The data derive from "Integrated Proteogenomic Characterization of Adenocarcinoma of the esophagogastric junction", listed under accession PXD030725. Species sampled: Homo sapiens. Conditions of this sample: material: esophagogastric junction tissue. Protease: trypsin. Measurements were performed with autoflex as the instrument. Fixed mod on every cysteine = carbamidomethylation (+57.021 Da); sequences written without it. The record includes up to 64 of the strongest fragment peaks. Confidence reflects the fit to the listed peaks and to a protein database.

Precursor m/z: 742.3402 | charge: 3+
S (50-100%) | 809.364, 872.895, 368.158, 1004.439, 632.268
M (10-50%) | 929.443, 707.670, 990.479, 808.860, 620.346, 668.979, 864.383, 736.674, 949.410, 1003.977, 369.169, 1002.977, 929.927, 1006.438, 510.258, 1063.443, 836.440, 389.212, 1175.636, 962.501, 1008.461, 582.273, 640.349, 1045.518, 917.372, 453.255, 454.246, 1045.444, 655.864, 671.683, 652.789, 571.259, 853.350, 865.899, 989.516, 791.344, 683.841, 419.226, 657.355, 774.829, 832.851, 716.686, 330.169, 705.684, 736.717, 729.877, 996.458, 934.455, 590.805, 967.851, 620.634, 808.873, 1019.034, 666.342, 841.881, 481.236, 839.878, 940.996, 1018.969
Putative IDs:
#1 GYFIQPTVFGDVQDGMTIAK, carrying a calcium ion in place of two protons (+37.947 Da) at an undetermined site | 35%
Measured neutral mass: 2223.999 Da
Matched peaks: 620.35 -> y6 | 962.50 -> y9 | 808.87 -> y15^2+ | 872.90 -> y16^2+ | 929.44 -> y17^2+ | 1002.98 -> y18^2+ | 368.16 -> b3 | 864.38 -> y16-NH3^2+ | 736.67 -> parent-NH3^3+